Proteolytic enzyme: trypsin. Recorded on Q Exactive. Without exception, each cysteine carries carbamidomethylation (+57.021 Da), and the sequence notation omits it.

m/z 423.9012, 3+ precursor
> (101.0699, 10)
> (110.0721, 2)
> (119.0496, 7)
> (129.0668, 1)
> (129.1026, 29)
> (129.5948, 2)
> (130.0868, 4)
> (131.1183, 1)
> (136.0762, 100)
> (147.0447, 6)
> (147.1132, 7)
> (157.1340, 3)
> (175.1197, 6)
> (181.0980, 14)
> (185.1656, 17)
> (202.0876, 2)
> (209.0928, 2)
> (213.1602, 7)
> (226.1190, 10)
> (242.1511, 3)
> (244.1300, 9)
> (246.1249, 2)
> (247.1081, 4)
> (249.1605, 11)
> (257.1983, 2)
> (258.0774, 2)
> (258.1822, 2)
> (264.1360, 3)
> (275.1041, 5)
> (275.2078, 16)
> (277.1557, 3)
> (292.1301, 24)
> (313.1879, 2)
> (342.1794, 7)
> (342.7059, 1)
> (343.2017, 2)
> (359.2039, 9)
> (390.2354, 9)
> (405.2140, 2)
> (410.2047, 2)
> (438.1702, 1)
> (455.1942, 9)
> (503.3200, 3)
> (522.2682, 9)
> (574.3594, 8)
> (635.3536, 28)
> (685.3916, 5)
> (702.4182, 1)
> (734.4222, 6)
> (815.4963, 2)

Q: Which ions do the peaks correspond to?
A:
101.0699	immonium Q
129.1026	y1-H2O
129.5948	y2-NH3^2
130.0868	y1-NH3
136.0762	immonium Y
147.1132	y1
242.1511	internal LQ
244.1300	internal DK
249.1605	internal YL-CO
257.1983	y2-H2O
258.1822	y2-NH3
264.1360	a2
275.1041	b2-NH3
275.2078	y2
277.1557	internal YL
292.1301	b2
313.1879	internal LQA
342.7059	y6-H2O^2
343.2017	y6-NH3^2
390.2354	y3
405.2140	internal QYL
438.1702	b3-NH3
455.1942	b3
503.3200	y4
574.3594	y5
685.3916	y6-NH3
702.4182	y6
815.4963	y7

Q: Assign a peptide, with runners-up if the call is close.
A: YQYLQAIDKK (very high, 99%)
Looks chimeric with: IVIYPSR, 2+, precursor 424.26. Ions: y1 175.1197, b2 213.1602, y3 359.2039, y4 522.2682, y5 635.3536, y6 734.4222